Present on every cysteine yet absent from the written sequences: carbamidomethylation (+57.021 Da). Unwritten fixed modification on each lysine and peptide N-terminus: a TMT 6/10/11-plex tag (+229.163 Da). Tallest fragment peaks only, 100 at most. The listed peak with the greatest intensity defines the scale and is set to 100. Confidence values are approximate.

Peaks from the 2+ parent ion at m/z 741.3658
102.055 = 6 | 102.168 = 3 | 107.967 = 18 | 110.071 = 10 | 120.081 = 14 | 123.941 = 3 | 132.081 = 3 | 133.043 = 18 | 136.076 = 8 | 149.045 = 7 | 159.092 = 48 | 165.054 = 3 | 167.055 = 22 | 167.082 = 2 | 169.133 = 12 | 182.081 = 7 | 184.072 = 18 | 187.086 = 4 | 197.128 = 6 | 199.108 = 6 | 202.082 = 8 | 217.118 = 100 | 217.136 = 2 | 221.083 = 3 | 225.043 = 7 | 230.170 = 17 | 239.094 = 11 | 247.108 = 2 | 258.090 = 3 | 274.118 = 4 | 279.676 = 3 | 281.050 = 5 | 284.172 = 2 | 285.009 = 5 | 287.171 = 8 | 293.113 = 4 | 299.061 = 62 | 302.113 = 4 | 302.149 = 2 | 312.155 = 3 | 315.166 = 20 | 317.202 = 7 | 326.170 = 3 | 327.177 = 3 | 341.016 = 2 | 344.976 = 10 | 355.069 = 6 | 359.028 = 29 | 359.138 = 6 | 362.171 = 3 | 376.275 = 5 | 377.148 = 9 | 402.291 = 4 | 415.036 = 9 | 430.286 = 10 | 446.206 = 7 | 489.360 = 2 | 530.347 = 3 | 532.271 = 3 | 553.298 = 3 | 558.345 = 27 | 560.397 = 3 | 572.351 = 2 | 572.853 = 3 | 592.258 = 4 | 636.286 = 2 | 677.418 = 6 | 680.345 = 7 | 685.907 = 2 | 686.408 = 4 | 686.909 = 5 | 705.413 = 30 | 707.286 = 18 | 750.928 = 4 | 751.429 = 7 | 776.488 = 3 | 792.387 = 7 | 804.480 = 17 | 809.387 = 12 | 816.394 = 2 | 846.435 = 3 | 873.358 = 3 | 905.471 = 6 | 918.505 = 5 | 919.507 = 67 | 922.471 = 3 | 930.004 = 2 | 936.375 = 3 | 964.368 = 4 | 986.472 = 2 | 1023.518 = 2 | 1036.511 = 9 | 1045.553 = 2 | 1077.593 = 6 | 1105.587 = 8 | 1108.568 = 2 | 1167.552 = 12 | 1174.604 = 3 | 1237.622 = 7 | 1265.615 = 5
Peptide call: SIQFVDWCPT
Probability correct: 0.99
Modified residues: only the fixed ones
Elemental formula: C65[13C]4H101N14[15N]O19S
Calculated monoisotopic mass: 1480.7223 Da
Share of listed intensity explained: 45%
Bond coverage: 8 of 9
Source protein: Tubulin alpha chain (F5ANI9)
Neutral mass: 1480.717 Da
Peptide ends: one end was not made by the enzyme
Order not shown by the fragments: P9-T10
Fragment matches: 217.12 is y2, 919.51 is b6, 159.09 is W immonium, 705.41 is b4, 558.35 is b3, 133.04 is C(cam) immonium, 230.17 is tag ion, 804.48 is b5, 120.08 is F immonium, 430.29 is b2, 377.15 is y3, 1105.59 is b7, 317.20 is b1, 1237.62 is a8, 1077.59 is a7, 199.11 is y2-H2O, 677.42 is a4, 102.06 is y1-H2O, 359.14 is y3-H2O, 1265.62 is b8, 402.29 is a2, 776.49 is a5, 530.35 is a3, 362.17 is int. FVD

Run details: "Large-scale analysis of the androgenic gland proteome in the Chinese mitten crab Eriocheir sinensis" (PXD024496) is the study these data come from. Species of origin: Eriocheir sinensis. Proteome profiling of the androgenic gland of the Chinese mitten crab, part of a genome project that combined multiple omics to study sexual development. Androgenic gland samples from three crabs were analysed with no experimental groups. The sample: material: androgenic gland. Protein digestion was performed with trypsin. Fragment spectra were generated by HCD and measured on Q Exactive HF.